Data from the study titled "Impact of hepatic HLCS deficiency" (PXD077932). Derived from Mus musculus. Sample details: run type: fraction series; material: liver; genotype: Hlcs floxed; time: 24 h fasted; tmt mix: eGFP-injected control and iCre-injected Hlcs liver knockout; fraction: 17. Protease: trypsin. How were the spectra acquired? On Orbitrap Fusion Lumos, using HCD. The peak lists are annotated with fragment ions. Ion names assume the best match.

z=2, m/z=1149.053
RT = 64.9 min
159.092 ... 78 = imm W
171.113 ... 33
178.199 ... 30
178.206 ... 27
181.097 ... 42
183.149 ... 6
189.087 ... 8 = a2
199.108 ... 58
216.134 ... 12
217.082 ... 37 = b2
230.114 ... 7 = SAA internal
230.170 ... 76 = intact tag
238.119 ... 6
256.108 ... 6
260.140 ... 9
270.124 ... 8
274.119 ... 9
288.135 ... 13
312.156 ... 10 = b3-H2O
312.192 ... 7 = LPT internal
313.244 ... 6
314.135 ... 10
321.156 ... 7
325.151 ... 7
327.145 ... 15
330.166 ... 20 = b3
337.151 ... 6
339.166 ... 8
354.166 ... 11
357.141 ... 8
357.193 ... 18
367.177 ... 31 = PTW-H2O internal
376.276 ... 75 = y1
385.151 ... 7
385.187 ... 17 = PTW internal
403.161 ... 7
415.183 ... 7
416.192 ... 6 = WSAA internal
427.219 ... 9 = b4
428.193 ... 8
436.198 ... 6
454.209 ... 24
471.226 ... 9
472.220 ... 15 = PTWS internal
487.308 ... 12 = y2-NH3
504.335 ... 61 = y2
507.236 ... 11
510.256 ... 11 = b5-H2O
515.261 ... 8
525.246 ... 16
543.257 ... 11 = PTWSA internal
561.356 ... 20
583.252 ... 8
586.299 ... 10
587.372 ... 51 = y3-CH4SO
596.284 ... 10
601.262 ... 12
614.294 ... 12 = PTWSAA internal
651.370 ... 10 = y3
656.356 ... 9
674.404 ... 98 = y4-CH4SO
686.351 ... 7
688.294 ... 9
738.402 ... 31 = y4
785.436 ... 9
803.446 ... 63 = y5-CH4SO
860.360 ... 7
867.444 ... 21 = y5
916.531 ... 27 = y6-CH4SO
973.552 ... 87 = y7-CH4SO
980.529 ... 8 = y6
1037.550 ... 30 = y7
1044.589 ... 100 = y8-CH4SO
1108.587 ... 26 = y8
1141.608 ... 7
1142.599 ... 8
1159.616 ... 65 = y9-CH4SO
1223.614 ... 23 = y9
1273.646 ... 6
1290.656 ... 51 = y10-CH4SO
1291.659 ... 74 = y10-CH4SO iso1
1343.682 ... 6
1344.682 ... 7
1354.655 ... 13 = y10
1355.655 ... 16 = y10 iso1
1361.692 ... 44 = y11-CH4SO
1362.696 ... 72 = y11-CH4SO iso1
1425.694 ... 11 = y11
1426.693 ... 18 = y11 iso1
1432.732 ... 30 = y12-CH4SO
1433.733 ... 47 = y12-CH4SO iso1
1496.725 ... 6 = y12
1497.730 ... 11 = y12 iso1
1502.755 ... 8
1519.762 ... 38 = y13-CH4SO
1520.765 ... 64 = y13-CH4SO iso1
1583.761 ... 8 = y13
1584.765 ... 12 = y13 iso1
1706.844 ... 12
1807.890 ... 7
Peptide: TDLPTWSAAMDAGLESM(ox)QK(tmt), 99%
Chemical formula: C95[13C]4H158N23[15N]O34S2
Theoretical neutral mass: 2296.0918 Da
Bonds covered: 16 of 18
Protein match: Triokinase/FMN cyclase (Tkfc, Q8VC30)
Protein positions: 466-484
Organism: Mus musculus